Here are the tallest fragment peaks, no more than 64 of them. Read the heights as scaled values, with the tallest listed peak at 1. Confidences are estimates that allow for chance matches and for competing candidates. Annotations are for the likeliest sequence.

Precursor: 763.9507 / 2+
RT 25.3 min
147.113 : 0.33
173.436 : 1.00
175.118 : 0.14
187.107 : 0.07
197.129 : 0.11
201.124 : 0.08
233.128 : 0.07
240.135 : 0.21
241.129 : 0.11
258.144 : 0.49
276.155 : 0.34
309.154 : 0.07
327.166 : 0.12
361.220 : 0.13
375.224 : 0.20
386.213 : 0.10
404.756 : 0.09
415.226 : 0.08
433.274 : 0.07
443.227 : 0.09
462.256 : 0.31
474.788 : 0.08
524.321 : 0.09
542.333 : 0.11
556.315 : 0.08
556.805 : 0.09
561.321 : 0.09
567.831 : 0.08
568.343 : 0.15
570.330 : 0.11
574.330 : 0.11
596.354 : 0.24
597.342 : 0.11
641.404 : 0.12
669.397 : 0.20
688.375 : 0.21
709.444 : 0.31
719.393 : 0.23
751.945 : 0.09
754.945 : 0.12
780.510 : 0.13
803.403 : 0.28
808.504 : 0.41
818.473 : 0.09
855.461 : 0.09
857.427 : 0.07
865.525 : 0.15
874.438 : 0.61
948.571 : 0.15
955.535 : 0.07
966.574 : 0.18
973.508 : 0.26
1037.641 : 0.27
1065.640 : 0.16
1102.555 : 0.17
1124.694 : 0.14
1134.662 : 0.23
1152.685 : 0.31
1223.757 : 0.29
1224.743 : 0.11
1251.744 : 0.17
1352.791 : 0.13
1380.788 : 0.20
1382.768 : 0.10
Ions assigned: y1 = 147.113, int VS = 187.107, int TV = 201.124, b2-NH3 = 241.129, y2-H2O = 258.144, y2 = 276.155, y3 = 375.224, b3 = 386.213, b7 2+ = 404.756, y4 = 462.256, b9-H2O 2+ = 474.788, b10-H2O 2+ = 524.321, y5 = 561.321, b11-H2O 2+ = 567.831, b5 = 596.354, b6 = 709.444, y7 = 719.393, precursor-H2O 2+ = 754.945, a7 = 780.510, b7 = 808.504, y8 = 818.473, b8 = 865.525, b9-H2O = 948.571, b9 = 966.574, a10 = 1037.641, b10 = 1065.640, b11-H2O = 1134.662, b11 = 1152.685, b12 = 1251.744, a13 = 1352.791, b13 = 1380.788
Interpretation: TRQPILVGTVSVEK
Chance of being right: 99%
Elemental formula: C67H119N19O21; Theoretical neutral mass: 1525.8828 Da; Bonds covered: 10 of 13; Protein: Protein translocase subunit SecA 2 (secA2, Q183M9); Location: 427-440; Order not fixed by the main ion series: T1-Q3, P4-I5

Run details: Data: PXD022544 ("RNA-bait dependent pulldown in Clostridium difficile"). Sample from Clostridioides difficile 630. Sample details: strain: 630; material: cell lysate; extract: RNA-bait pull-down eluate (streptavidin beads). The peptides result from digestion with trypsin. Fragmentation by HCD; spectra measured on Orbitrap Fusion.